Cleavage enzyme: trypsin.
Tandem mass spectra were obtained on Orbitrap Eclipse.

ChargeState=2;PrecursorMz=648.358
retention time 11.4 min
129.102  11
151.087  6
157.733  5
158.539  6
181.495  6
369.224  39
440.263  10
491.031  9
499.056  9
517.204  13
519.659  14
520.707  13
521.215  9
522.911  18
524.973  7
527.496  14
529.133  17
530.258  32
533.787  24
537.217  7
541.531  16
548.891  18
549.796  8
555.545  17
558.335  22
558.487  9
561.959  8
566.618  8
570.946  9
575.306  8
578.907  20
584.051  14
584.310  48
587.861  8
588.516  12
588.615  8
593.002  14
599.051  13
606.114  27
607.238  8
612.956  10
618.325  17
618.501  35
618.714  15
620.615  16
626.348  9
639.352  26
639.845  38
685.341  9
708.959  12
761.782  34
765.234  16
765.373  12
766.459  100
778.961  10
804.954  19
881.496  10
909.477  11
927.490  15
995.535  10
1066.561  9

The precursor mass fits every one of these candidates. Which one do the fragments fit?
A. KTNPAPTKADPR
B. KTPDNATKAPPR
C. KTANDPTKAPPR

Answer: C

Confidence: 99%
Labelled peaks: 369.224 -> y3, 440.263 -> y4, 530.258 -> b5, 533.787 -> y10++, 575.306 -> y11-H2O++, 584.310 -> y11++, 639.352 -> p-H2O++, 639.845 -> p-NH3++, 766.459 -> y7, 881.496 -> y8, 909.477 -> b9-H2O, 927.490 -> b9, 995.535 -> y9, 1066.561 -> y10